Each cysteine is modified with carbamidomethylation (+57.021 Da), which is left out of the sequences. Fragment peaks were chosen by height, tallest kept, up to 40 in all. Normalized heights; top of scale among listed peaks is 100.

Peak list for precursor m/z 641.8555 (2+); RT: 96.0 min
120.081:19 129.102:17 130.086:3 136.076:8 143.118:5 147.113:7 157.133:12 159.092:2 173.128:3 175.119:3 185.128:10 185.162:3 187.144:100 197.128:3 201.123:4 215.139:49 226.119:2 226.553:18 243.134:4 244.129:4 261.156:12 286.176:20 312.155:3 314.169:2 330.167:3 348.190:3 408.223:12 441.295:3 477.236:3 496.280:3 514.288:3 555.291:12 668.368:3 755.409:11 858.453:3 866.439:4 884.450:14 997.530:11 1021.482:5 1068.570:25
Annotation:
y1+ 147.113
y2+ 261.156
y3+ 408.223
y4+ 555.291
y6+ 755.409
y7+ 884.450
y8+ 997.530
y9+ 1068.570
b2+ 215.139
b3+ 286.176
y1-H2O+ 129.102
y1-NH3+ 130.086
y2-NH3+ 244.129
y7-H2O+ 866.439
b2-H2O+ 197.128
a2+ 187.144
int. LA-CO 157.133
int. SL-CO 173.128
int. LA 185.128
int. SL 201.123
int. LE 243.134
int. LES-H2O 312.155
int. ALE 314.169
int. LES 330.167
int. SLF 348.190
int. ESLF 477.236
imm(F) 120.081
Candidate: TLALESLFFNK [moderate, 75%]; alternatively TLALESIFFNK [very low, 25%]
Leucine and isoleucine cannot be told apart here.
Precursor neutral mass: 1281.696 Da

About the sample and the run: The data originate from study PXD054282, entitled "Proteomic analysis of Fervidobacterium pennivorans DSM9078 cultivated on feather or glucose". Species sampled: Fervidobacterium pennivorans DSM 9078. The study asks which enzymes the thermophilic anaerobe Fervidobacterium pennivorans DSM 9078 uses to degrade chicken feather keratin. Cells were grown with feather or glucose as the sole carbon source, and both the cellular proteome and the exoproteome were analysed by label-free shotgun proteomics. The sample: strain: DSM 9078; genome: CP003260. Proteolysis was carried out with trypsin. Source instrument: Orbitrap Exploris 480.